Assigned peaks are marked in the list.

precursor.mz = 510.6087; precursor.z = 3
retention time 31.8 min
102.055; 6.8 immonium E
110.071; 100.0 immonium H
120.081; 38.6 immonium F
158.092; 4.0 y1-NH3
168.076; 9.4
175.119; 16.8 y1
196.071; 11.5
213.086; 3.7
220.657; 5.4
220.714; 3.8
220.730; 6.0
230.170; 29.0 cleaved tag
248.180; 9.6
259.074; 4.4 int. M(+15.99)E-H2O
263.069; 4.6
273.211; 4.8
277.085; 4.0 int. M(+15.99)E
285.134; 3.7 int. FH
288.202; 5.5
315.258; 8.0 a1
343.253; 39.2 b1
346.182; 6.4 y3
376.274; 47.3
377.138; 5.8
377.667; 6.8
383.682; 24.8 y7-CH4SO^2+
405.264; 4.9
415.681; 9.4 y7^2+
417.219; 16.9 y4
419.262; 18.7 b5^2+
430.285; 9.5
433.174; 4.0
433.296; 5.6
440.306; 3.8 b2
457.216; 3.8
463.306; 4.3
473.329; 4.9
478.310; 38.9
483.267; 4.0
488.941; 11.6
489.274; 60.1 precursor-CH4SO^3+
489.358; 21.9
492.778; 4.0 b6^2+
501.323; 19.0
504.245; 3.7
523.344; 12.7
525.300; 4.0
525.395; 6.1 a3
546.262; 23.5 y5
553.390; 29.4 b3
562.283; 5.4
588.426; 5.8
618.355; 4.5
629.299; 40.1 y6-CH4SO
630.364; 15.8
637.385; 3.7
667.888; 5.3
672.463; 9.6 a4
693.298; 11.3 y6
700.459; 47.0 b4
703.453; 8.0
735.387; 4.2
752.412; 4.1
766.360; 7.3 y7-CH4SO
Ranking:
1) (+229.16)-IPIFHM(+15.99)EAGNR (very high, 99%)
Monoisotopic mass: 1528.8023 Da
Share of listed intensity explained: 63%
Bonds covered: 9 of 10
Protein's organism: Oceanidesulfovibrio marinus

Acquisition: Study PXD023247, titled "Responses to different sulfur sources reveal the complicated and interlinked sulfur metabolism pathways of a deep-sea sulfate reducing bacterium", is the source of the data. Sample source (organism): Oceanidesulfovibrio marinus. Experimental condition: run type: fraction series; strain: CS1; material: cells. Cleavage enzyme: trypsin. Instrument and fragmentation method: Q Exactive Plus, HCD.